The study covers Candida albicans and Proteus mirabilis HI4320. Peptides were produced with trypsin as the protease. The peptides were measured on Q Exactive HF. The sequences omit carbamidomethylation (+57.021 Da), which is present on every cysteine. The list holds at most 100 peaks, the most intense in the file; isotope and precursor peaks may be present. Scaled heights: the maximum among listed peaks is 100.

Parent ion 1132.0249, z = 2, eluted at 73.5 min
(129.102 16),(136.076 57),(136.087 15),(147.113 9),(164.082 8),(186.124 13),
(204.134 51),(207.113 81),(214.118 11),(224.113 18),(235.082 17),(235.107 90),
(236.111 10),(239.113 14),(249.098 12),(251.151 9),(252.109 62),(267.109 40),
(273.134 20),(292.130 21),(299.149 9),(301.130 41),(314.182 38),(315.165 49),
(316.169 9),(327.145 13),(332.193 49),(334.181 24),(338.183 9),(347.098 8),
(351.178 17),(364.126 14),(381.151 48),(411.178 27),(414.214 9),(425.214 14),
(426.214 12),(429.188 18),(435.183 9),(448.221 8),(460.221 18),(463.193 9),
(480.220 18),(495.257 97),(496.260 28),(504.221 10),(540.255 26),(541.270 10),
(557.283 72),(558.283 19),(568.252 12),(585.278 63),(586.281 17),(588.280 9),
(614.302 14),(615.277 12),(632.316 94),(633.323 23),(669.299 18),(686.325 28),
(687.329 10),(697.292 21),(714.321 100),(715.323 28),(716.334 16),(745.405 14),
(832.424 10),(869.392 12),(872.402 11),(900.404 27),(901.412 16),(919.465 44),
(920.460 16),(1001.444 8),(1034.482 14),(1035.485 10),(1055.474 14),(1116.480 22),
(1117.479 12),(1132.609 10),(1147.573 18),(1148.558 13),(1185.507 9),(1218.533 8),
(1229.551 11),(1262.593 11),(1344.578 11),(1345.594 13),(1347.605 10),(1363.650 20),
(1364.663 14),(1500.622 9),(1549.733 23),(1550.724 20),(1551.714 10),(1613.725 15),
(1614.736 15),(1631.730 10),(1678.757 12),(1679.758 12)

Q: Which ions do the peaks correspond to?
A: 147.113: y1 +K; 204.134: y2 +G; 332.193: y3 +Q; 495.257: y4 +Y; 632.316: y5 +H; 745.405: y6 +L; 832.424: y7 +S; 919.465: y8 +S; 1034.482: y9 +D; 1147.573: y10 +L; 1262.593: y11 +D; 1363.650: y12 +T; 1549.733: y13 +W; 1678.757: y14 +E; 235.107: b2 +AY; 334.181: b3 +V; 448.221: b4 +N; 585.278: b5 +H; 714.321: b6 +E; 900.404: b7 +W; 1001.444: b8 +T; 1116.480: b9 +D; 1229.551: b10 +L; 615.277: b10^2+; 1344.578: b11 +D; 1631.730: b14 +SSL; 129.102: y1-18; 186.124: y2-18; 314.182: y3-18; 315.165: y3-17; 568.252: b5-17; 697.292: b6-17; 1500.622: b13-18; 1613.725: b14-18; 207.113: a2; 557.283: a5; 686.325: a6; 872.402: a7; 214.118: internal VN; 224.113: internal NH-28; 239.113: internal HE-28; 249.098: internal HE-18; 251.151: internal LH; 252.109: internal NH; 267.109: internal HE; 273.134: internal HY-28; 292.130: internal YQ; 301.130: internal HY; 338.183: internal SLH; 351.178: internal VNH; 381.151: internal NHE; 414.214: internal LHY; 425.214: internal SSLH; 429.188: internal HYQ; 480.220: internal VNHE; 136.076: imm. Y; 236.111: b2 13C; 316.169: y3-17 13C; 496.260: y4 13C; 558.283: a5 13C; 586.281: b5 13C; 633.323: y5 13C; 687.329: a6 13C; 715.323: b6 13C; 901.412: b7 13C; 920.460: y8 13C; 1035.485: y9 13C; 1117.479: b9 13C; 1364.663: y12 13C; 1550.724: y13 13C; 1614.736: b14-18 13C; 1679.758: y14 13C

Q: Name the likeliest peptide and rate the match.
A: AYVNHEWTDLDSSLHYQGK
Chance of being right: 0.99

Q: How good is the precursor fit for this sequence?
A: Using the theoretical m/z of 1132.0244, one obtains an error of +0.5 ppm.

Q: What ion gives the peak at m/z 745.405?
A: m/z 745.405 is identified as y6, representing the last 6 residues (LHYQGK), charge 1+.

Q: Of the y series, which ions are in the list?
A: y1, y2, y3, y4, y5, y6, y7, y8, y9, y10, y11, y12, y13 and y14.